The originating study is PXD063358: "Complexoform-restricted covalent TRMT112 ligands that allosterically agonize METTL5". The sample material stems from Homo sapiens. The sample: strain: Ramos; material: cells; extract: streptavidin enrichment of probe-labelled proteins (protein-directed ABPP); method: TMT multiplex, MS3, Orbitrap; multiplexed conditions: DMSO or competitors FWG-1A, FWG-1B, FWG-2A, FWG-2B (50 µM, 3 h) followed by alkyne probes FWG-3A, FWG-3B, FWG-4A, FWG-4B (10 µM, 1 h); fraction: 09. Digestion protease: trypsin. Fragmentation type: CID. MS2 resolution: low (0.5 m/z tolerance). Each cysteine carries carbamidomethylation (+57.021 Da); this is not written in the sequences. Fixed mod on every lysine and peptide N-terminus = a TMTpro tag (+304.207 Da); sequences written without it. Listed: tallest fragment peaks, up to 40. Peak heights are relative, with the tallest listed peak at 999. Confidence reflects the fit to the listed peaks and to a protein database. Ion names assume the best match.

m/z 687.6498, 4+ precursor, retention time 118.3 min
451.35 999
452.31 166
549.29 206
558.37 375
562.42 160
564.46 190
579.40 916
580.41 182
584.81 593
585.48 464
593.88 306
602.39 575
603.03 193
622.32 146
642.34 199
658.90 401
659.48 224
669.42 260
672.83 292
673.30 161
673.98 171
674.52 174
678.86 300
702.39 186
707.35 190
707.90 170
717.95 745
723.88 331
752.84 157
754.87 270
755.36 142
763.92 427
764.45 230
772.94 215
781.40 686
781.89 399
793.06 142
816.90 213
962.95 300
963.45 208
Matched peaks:
| m/z | ion |
|---|---|
| 451.35 | y1 |
| 579.40 | y2 |
| 602.39 | y8(2+) |
| 658.90 | y9(2+) |
| 702.39 | y10(2+) |
| 752.84 | y11(2+) |
| 781.40 | y12(2+) |
| 816.90 | y13(2+) |
| 622.32 | b10(2+) |
| 672.83 | b11(2+) |
| 562.42 | y2-17 |
| 674.52 | y3-18 |
| 763.92 | b13-18(2+) |
| 558.37 | a3 |
| 452.31 | y1 M+1 |
| 580.41 | y2 M+1 |
ID: APLNVTNTAGTSLPSVDLLQK
Confidence: probable
Mods: only the fixed ones
Share of listed intensity explained: 48%
Backbone bonds with an ion: 8 of 20
Source protein: mRNA-decapping enzyme 1A (DCP1A, Q9NPI6)
Residues: 377-397
Species: Homo sapiens
Observed mass: 2746.570 Da
Order not shown by the fragments: A1-T8, P14-L19